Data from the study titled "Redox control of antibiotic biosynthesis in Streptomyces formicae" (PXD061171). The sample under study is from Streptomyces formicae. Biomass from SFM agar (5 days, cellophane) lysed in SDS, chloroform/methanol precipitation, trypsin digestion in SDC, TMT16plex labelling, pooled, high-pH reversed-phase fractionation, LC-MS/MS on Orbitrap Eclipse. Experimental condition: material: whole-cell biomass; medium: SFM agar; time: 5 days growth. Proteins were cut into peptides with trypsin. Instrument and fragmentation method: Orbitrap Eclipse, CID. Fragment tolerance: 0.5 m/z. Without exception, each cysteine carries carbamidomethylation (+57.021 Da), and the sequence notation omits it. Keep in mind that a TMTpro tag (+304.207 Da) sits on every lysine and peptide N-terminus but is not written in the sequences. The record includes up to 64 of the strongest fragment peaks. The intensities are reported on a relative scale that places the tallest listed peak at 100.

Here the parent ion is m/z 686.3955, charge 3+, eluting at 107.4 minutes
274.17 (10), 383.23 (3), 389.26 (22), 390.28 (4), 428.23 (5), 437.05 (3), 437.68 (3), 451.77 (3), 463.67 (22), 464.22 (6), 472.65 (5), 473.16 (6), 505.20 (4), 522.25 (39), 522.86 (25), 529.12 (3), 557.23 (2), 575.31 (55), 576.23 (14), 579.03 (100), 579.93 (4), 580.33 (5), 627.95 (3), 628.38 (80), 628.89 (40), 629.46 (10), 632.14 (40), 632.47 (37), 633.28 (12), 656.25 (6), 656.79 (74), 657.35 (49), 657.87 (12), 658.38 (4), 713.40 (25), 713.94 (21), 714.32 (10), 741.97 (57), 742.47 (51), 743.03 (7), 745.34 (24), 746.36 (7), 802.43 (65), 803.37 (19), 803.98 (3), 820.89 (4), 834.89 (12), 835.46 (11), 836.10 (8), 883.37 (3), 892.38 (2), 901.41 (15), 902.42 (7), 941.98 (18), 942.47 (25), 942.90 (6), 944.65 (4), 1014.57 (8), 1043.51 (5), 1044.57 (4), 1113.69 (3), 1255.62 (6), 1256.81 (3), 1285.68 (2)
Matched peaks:
274.17	y2
389.26	y3
575.31	y4
632.14	y5
745.34	y6
802.43	y7
901.41	y8
1014.57	y9
1113.69	y10
1285.68	y12
505.20	b2
944.65	b7
1043.51	b8
522.25	b8²⁺
579.03	b9²⁺
1255.62	b10
628.38	b10²⁺
656.79	b11²⁺
713.40	b12²⁺
741.97	b13²⁺
834.89	b14²⁺
942.47	b16²⁺
390.28	y3 iso1
576.23	y4 iso1
746.36	y6 iso1
803.37	y7 iso1
902.42	y8 iso1
1044.57	b8 iso1
1256.81	b10 iso1
What it could be:
1. EAPGLTAVLVGLGWDVR: 99%
Mods: only the fixed ones
Matched intensity: 64%
Order not fixed by the main ion series: E1-A2, P3-L5, T6-A7